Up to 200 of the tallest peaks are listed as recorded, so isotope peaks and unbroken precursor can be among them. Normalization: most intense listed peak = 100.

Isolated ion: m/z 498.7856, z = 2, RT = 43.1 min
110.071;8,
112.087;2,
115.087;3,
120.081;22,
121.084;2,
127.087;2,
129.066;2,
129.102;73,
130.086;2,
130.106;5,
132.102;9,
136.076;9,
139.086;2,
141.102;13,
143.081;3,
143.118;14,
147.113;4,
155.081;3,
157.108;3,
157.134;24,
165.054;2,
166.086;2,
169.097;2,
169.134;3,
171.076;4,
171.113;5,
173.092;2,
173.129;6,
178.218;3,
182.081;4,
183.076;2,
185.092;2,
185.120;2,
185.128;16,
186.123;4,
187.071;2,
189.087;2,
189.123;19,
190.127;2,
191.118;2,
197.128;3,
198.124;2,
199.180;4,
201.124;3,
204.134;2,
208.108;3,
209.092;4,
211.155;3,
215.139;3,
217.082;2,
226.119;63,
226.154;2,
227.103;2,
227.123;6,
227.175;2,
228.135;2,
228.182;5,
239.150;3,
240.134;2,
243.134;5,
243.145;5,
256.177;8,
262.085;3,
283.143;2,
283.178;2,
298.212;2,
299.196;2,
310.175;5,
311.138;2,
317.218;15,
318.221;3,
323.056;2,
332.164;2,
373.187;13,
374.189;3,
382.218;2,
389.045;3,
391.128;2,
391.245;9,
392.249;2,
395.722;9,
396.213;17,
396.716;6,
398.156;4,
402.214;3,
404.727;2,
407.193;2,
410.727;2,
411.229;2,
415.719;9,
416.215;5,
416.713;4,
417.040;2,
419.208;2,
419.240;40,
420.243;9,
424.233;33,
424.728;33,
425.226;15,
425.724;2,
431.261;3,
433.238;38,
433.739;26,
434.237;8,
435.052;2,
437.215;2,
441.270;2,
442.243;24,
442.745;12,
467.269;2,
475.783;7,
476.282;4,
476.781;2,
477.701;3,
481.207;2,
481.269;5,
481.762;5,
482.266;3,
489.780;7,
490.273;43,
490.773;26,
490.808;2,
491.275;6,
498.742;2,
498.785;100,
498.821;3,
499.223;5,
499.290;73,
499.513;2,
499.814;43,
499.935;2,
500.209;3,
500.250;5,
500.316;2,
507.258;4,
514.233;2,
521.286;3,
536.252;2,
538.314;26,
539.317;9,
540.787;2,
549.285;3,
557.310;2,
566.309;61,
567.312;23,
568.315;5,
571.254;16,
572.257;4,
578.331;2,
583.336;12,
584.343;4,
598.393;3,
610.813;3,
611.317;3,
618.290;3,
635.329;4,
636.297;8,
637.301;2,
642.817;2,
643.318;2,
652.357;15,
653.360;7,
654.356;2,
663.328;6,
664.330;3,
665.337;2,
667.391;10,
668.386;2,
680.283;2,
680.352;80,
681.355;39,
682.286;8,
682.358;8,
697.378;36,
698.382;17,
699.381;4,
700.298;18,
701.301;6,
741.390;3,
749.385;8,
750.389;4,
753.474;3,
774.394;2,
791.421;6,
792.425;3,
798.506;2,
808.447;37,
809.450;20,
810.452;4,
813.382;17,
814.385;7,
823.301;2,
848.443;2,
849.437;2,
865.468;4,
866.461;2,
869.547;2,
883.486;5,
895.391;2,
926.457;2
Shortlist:
- RVYFNKGL - 99%
Modifications: none
Chemical formula: C47H73N13O11
Calculated monoisotopic mass: 995.5553 Da
Precursor error: +1.4 ppm
Protein match: Sideroflexin-1 (SFXN1, Q9H9B4)
What each peak is:
imm(R-17) 112.087
imm(F) 120.081
imm(F) iso1 121.084
y1 132.102
imm(Y) 136.076
y2-18 171.113
int(KG) 186.123
y2 189.123
y2 iso1 190.127
a2 228.182
b2-17 239.150
int(NK) 243.145
b2 256.177
int(YF-28) 283.143
int(YF) 311.138
y3 317.218
y3 iso1 318.221
b5-17^2+ 332.164
a3 391.245
a3 iso1 392.249
b6-18^2+ 395.722
b6-17^2+ 396.213
b6-17^2+ iso1 396.716
b3-17 402.214
b6^2+ 404.727
b3 419.240
b3 iso1 420.243
b7-18^2+ 424.233
b7-17^2+ 424.728
b7-17^2+ iso1 425.226
b7-17^2+ iso2 425.724
y4 431.261
b7^2+ 433.238
b7^2+ iso1 433.739
b7^2+ iso2 434.237
precursor-18^2+ 489.780
precursor-17^2+ 490.273
precursor-17^2+ iso1 490.773
precursor-17^2+ iso2 491.275
precursor^2+ 498.785
precursor^2+ iso1 499.290
a4 538.314
a4 iso1 539.317
b4-17 549.285
b4 566.309
b4 iso1 567.312
b4 iso2 568.315
y5 578.331
a5 652.357
a5 iso1 653.360
b5-17 663.328
b5-17 iso1 664.330
b5-17 iso2 665.337
b5 680.352
b5 iso1 681.355
b5 iso2 682.358
y6 741.390
b6-17 791.421
b6-17 iso1 792.425
b6 808.447
b6 iso1 809.450
b6 iso2 810.452
b7-17 848.443
b7 865.468
Likely also present: ALIEGGM[Oxidation]KY, 2+, precursor 499.26. Ions: y1 182.081, b2 185.128, b3 298.212, y2 310.175, y4 514.233, y5 571.254, y6 700.298, y7 813.382

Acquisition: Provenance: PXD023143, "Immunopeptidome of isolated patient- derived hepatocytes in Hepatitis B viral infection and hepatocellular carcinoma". Taxon: Homo sapiens. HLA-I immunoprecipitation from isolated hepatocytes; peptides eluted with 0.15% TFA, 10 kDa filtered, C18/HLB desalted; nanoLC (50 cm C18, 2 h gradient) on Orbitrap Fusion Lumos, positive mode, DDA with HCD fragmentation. Recorded for this sample: extract: HLA-I bound peptides (immunoprecipitation). Proteolytic digestion was not part of the sample preparation. Acquisition: HCD on Orbitrap Fusion Lumos.